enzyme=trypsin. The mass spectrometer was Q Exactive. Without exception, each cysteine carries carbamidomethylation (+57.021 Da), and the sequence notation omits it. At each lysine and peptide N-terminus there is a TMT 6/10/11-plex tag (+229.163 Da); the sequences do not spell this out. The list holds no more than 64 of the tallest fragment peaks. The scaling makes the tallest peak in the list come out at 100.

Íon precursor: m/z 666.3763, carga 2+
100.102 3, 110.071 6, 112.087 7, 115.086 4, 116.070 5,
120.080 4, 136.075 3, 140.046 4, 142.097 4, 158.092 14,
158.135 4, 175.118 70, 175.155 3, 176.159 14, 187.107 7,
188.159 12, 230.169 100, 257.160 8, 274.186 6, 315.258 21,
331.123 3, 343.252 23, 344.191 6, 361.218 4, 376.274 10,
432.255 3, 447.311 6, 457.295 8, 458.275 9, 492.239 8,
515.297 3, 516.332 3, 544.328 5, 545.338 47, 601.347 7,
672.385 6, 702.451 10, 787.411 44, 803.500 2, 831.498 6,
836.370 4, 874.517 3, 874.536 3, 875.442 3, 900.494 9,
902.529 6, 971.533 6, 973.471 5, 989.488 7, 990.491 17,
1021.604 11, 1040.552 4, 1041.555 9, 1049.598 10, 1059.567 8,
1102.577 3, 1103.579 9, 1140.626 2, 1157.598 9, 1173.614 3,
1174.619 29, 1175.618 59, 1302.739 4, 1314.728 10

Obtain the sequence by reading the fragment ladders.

The neutral mass is 1330.738 Da for the 2+ precursor at m/z 666.3763.

The y ladder begins at 19.018 (water plus a proton) and is read from the C-terminus:
y1 175.118: +156.100 = R
y2 274.186: +99.068 = V
y3 361.218: +87.032 = S
y4 432.255: +71.037 = A
y5 545.338: +113.083 = L/I
y ion 989.488: +444.150 = a gap that this step does not resolve
The gap from the last y ion to the whole peptide (MH+) is 342.26, which corresponds to L/I with the terminal +229.16

b series | from N-terminus | start H+ (1.007):
b1 343.252: +342.245 = L/I with the terminal +229.16
b2 457.295: +114.043 = N
b3 544.328: +87.033 = S
b4 601.347: +57.019 = G
b5 672.385: +71.038 = A
b6 787.411: +115.026 = D
b7 900.494: +113.083 = L/I
b8 971.533: +71.039 = A
Difference between MH+ less water and the last b ion: 342.20 = a gap that this step does not resolve

Match: LNSGADLASVR, calculated mass 1330.741 Da. Caveat: nothing in these steps tells L from I.

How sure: 99%
Identified fragments: 112.087 imm R-NH3 | 158.092 y1-NH3 | 175.118 y1 | 187.107 internal SV | 230.169 whole tag | 257.160 y2-NH3 | 274.186 y2 | 315.258 a1 | 331.123 internal SGAD | 343.252 b1 | 344.191 y3-NH3 | 361.218 y3 | 432.255 y4 | 457.295 b2 | 516.332 a3 | 544.328 b3 | 545.338 y5 | 601.347 b4 | 672.385 b5 | 787.411 b6 | 900.494 b7 | 971.533 b8 | 989.488 y10 | 1040.552 b9-H2O